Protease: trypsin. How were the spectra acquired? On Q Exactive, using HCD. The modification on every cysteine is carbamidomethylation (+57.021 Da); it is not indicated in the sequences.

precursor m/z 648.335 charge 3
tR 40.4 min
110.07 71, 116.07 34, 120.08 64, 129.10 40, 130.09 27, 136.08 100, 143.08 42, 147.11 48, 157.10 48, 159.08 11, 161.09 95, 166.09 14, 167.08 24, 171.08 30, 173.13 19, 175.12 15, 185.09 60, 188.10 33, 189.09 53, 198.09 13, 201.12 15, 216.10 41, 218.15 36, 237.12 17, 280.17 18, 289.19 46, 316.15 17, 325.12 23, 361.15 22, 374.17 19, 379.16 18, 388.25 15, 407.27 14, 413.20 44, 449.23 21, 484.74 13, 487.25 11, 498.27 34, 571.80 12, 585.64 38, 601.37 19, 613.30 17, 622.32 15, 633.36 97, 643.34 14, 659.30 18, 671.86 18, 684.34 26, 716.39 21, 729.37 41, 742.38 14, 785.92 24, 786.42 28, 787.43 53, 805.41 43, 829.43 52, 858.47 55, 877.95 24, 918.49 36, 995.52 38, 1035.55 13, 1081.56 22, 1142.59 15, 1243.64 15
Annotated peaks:
| m/z | ion |
|---|---|
| 147.11 | y1 |
| 218.15 | y2 |
| 289.19 | y3 |
| 388.25 | y4 |
| 601.37 | y7 |
| 716.39 | y8 |
| 787.43 | y9 |
| 858.47 | y10 |
| 995.52 | y11 |
| 498.27 | y11^2 |
| 1142.59 | y12 |
| 571.80 | y12^2 |
| 1243.64 | y13 |
| 622.32 | y13^2 |
| 671.86 | y14^2 |
| 729.37 | y15^2 |
| 785.92 | y16^2 |
| 829.43 | y17^2 |
| 877.95 | y18^2 |
| 585.64 | y18^3 |
| 189.09 | b2 |
| 129.10 | y1-18 |
| 130.09 | y1-17 |
| 201.12 | y2-17 |
| 171.08 | b2-18 |
| 161.09 | a2 |
| 143.08 | int(AA) |
| 157.10 | int(SP-28) |
| 167.08 | int(SP-18) |
| 185.09 | int(SP) |
| 316.15 | int(SID) |
| 413.20 | int(PSID) |
| 110.07 | Imm-H |
| 120.08 | Imm-F |
| 786.42 | y16^2 M+1 |
Top hit: TSPSIDVTFHAADAAAVAAK, very high
Modifications: none
Formula: C85H135N23O29
Explained intensity: 63%
Bonds covered: 16 of 19
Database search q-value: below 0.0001
Precursor neutral mass: 1941.983 Da